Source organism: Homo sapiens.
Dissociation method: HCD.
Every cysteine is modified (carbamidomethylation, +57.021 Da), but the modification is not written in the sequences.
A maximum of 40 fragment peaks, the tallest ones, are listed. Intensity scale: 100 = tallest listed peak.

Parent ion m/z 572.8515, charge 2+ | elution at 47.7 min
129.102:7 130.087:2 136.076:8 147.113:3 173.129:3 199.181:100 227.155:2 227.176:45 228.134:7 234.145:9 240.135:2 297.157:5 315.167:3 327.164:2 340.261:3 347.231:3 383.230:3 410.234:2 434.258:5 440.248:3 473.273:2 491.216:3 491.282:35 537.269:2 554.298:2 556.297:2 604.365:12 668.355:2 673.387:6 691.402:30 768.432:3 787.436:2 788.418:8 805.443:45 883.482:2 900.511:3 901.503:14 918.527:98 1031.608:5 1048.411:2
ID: LILNSIGSLSK
Probability correct: 99%
Modifications: none | Elemental formula: C51H93N13O16 | Calculated monoisotopic mass: 1143.6863 Da | Precursor mass error: +1.9 ppm | Intensity explained: 92% | Order taken from the database: none
Annotated peaks:
mz,ion
129.102,y1-H2O
130.087,y1-NH3
147.113,y1
199.181,a2
227.176,b2
228.134,int. LN
234.145,y2
297.157,int. LNS-H2O
315.167,int. LNS
340.261,b3
347.231,y3
434.258,y4
473.273,y5-H2O
491.282,y5
604.365,y6
673.387,y7-H2O
691.402,y7
787.436,y8-H2O
788.418,y8-NH3
805.443,y8
900.511,y9-H2O
901.503,y9-NH3
918.527,y9
1031.608,y10